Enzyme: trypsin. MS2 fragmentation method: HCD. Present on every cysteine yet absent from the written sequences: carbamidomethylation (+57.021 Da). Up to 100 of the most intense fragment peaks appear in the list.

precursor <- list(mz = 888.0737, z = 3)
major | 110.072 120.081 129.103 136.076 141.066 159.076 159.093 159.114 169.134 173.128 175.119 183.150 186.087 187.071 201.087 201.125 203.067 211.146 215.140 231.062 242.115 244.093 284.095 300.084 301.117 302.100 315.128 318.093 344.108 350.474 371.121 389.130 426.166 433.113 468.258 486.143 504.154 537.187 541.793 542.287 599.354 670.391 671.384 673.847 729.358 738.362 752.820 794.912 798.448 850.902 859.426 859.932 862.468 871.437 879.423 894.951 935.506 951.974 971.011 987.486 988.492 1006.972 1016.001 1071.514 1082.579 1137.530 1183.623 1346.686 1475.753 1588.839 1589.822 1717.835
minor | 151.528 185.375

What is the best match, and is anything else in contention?
1. AN(deam)DSDQGANAEIEYTFHQAPEVVR - 95%

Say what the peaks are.
175.119 [y1 +R]; 599.354 [y5]; 670.391 [y6 +A]; 798.448 [y7 +Q]; 935.506 [y8 +H]; 468.258 [y8²⁺]; 1082.579 [y9 +F]; 541.793 [y9²⁺]; 1183.623 [y10 +T]; 1346.686 [y11 +Y]; 673.847 [y11²⁺]; 738.362 [y12²⁺ +E]; 794.912 [y13²⁺ +I]; 859.426 [y14²⁺ +E]; 894.951 [y15²⁺ +A]; 951.974 [y16²⁺ +N]; 987.486 [y17²⁺ +A]; 1016.001 [y18²⁺ +G]; 1137.530 [y20²⁺ +DQ]; 187.071 [b2 +AN(deam)]; 302.100 [b3 +D]; 389.130 [b4 +S]; 504.154 [b5 +D]; 729.358 [y12-H2O²⁺]; 1071.514 [y19-NH3²⁺]; 371.121 [b4-H2O]; 486.143 [b5-H2O]; 159.076 [a2]; 186.087 [internal QG]; 201.087 [internal AE]; 203.067 [internal DS]; 231.062 [internal N(deam)D]; 244.093 [internal DQ]; 300.084 [internal N(deam)DS-H2O]; 301.117 [internal DQG]; 315.128 [internal NAE]; 318.093 [internal N(deam)DS]; 110.072 [immonium H]; 120.081 [immonium F]; 136.076 [immonium Y]; 859.932 [y14²⁺+i]